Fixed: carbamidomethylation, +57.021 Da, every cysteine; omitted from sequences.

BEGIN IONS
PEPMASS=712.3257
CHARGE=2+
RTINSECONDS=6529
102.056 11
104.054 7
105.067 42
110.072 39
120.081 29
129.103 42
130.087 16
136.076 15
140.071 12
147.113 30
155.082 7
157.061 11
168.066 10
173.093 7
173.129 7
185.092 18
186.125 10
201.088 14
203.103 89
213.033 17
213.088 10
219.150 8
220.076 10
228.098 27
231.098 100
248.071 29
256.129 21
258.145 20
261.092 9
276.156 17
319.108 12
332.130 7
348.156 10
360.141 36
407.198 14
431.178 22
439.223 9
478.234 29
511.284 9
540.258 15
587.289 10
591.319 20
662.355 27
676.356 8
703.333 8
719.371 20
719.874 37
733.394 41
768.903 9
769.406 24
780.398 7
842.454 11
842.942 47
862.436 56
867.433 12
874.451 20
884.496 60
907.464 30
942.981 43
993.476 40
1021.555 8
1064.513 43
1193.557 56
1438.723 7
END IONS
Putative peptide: TQ[Deamidated]EAMEAALAMEK [very strong]
Mods: deamidation on Q2; Precursor error: -0.2 ppm; Share of listed intensity explained: 51%; Bond coverage: 11 of 12; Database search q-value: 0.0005; Measured neutral mass: 1422.637 Da; Stretches of unproven order: T1-Q2
Fragment matches: immonium E = 102.056, immonium M = 104.054, y1-H2O = 129.103, y1-NH3 = 130.087, y1 = 147.113, internal-EA-CO = 173.093, internal-EA = 201.088, a2 = 203.103, b2-H2O = 213.088, b2 = 231.098, y2-H2O = 258.145, internal-ME = 261.092, y2 = 276.156, internal-EAM = 332.130, b3 = 360.141, y3 = 407.198, b4 = 431.178, y4 = 478.234, y5 = 591.319, y6 = 662.355, y7 = 733.394, y8 = 862.436, y9 = 993.476, y10 = 1064.513, y11 = 1193.557

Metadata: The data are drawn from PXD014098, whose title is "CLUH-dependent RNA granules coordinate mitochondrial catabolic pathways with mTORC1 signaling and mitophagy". Organism(s): Mus musculus. Sample conditions: material: primary hepatocytes; genotype: liver-specific Cluh knockout. Protein cleavage by trypsin. Instrument and fragmentation method: Q Exactive, HCD.